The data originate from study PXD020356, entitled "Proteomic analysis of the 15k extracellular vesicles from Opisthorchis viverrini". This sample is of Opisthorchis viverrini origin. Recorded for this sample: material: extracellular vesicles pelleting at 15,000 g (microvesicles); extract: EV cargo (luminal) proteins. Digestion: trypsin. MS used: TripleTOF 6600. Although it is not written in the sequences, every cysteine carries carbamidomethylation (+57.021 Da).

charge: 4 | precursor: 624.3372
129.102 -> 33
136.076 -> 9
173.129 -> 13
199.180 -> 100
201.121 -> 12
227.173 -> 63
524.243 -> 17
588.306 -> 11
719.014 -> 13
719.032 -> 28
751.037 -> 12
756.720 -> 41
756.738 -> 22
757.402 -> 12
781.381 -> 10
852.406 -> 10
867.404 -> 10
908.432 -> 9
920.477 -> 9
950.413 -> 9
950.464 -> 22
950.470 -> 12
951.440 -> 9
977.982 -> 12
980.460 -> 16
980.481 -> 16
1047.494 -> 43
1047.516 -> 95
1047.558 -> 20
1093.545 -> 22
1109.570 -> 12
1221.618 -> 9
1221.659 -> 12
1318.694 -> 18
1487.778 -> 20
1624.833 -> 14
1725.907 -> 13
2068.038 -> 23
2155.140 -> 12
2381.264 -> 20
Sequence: LLLSLDNTHAQIKPPAGSDVYNK
Estimated probability: 0.99
Formula: C111H180N30O35
Error: -1.2 ppm
Explained intensity: 59%
Observed mass: 2493.320 Da
Identified fragments: y1-18 129.102 | Y immonium 136.076 | a2 199.180 | b2 227.173 | y11^2+ 588.306 | y20^3+ 719.032 | y21^3+ 756.720 | y17^2+ 920.477 | y9 950.464 | y18^2+ 977.982 | y10 1047.516 | y14 1487.778 | y15 1624.833 | y16 1725.907 | y19 2068.038 | y22 2381.264